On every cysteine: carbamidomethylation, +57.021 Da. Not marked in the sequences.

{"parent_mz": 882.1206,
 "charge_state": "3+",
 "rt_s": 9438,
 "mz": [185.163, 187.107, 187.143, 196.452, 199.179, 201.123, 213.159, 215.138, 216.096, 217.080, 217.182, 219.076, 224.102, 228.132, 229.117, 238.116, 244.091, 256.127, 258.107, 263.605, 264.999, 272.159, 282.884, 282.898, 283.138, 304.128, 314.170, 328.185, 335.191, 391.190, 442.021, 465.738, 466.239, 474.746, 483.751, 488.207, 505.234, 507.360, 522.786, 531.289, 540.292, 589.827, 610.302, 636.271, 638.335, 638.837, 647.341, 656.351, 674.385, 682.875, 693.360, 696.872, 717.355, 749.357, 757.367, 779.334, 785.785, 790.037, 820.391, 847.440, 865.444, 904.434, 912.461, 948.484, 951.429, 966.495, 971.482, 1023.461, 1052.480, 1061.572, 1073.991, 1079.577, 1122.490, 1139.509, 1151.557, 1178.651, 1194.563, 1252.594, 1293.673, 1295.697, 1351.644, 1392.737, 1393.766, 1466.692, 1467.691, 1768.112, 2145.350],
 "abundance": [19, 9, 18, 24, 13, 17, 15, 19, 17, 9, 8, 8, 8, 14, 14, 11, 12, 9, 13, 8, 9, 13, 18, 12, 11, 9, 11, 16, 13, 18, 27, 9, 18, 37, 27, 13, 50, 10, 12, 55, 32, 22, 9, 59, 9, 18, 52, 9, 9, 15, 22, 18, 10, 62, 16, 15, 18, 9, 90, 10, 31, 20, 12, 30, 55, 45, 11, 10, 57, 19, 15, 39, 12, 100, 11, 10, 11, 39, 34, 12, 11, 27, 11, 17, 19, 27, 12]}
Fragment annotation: y3 (391.190), y4 (505.234), y5 (636.271), y6 (749.357), y7 (820.391), y8 (951.429), y9 (1052.480), y10 (1139.509), y11 (1252.594), y13 (1466.692), b3 (216.096), b5 (466.239), b8 (693.360), b10 (865.444), b11 (966.495), b11^2 (483.751), b12 (1079.577), b12^2 (540.292), b13 (1178.651), b13^2 (589.827), b14 (1293.673), b14^2 (647.341), b15 (1392.737), b15^2 (696.872), b20^2 (948.484), y4-17 (488.207), y10-17 (1122.490), b10-18 (847.440), b11-18^2 (474.746), b12-18 (1061.572), b12-18^2 (531.289), b14-18^2 (638.335), int(LV-28) (185.163), int(TL-28) (187.143), int(IS) (201.123), int(LV) (213.159), int(TL) (215.138), int(SE) (217.080), int(GGL) (228.132), int(GTL) (272.159), int(TMA) (304.128), int(VDV) (314.170), int(LVD) (328.185), y13 iso1 (1467.691)
Candidate: GGTLHGGLTATLVDVISTMAIMNSER 0.99
PTMs: none | Elemental formula: C111H190N32O38S2 | Calculated mass: 2643.3360 Da | Error: +1.5 ppm | Share of listed intensity explained: 70% | Protein match: Acyl-coenzyme A thioesterase 13 (ACOT13, A0A671U2R4) | Residues: 53-78 | Organism: Sparus aurata | Precursor neutral mass: 2643.340 Da

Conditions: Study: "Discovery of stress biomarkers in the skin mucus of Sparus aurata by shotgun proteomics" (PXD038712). The sample was obtained from Sparus aurata. Sample details: material: skin mucus; treatment: hypoxia. Proteolytic enzyme: trypsin. Instrument used: Q Exactive.